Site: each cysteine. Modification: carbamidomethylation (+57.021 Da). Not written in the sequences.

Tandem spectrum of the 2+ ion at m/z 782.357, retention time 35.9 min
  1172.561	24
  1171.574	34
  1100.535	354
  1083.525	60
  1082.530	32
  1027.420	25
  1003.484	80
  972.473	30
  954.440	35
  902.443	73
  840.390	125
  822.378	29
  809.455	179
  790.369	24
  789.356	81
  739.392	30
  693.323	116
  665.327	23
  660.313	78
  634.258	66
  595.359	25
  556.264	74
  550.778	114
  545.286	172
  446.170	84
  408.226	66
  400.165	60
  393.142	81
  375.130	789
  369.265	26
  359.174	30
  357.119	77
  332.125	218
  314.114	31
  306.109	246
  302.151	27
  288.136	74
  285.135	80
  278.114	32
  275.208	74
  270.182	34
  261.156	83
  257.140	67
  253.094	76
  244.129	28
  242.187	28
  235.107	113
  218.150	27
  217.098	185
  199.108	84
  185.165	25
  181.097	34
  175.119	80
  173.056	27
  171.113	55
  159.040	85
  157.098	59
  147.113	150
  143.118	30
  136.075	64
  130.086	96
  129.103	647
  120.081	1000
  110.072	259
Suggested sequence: [Carbamyl]-DFSAPTLEDHFNK
Posterior probability: 99%
Mods: carbamylation on the N-terminus
Formula: C69H98N18O24
Monoisotopic mass: 1562.7001 Da
Observed mass: 1562.699 Da
Stretches of unproven order: none
Matched peaks:
* 147.113 = y1
* 261.156 = y2
* 408.226 = y3
* 545.286 = y4
* 660.313 = y5
* 789.356 = y6
* 902.443 = y7
* 1003.484 = y8
* 1100.535 = y9
* 550.778 = y9++
* 1171.574 = y10
* 159.040 = b1
* 306.109 = b2
* 393.142 = b3
* 129.103 = y1-H2O
* 130.086 = y1-NH3
* 244.129 = y2-NH3
* 1082.530 = y9-H2O
* 1083.525 = y9-NH3
* 375.130 = b3-H2O
* 446.170 = b4-H2O
* 278.114 = a2
* 171.113 = internal-PT-CO
* 181.097 = internal-PT-H2O
* 199.108 = internal-PT
* 217.098 = internal-FS-H2O
* 235.107 = internal-FS
* 253.094 = internal-DH
* 257.140 = internal-HF-CO
* 285.135 = internal-HF
* 400.165 = internal-DHF
* 556.264 = internal-PTLED
* 693.323 = internal-PTLEDH
* 110.072 = imm(H)
* 120.081 = imm(F)

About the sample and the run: Taxonomy: Homo sapiens. The sample: material: lung tissue; clinical group: lung squamous cell carcinoma tumor; method: label-free LC-MS/MS, Q Exactive, basic reversed-phase fractionation; fraction: bRPLC fraction 12. Peptides were generated by digestion with trypsin. Fragmented using HCD.